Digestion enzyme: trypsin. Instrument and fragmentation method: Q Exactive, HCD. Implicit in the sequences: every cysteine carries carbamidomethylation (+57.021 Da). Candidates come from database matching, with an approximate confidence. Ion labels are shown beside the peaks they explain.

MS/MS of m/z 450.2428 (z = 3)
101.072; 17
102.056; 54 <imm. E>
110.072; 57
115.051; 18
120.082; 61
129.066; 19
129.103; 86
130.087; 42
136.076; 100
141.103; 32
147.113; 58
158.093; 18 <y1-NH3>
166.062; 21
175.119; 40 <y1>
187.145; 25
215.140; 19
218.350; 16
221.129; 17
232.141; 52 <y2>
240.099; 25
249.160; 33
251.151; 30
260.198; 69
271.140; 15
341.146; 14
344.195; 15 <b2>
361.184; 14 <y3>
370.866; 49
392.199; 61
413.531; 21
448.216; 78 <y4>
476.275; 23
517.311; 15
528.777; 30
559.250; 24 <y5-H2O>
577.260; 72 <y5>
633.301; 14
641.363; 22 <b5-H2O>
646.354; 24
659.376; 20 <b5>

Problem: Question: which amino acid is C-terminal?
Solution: R (arginine).

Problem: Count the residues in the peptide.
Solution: Number of residues: 11.

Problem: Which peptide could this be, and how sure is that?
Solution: TK[GG]TITIESEGR (prob. 99%)

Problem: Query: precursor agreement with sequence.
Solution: Error in ppm: +5.3 (calculated m/z 450.2404).

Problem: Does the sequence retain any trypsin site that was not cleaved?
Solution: No.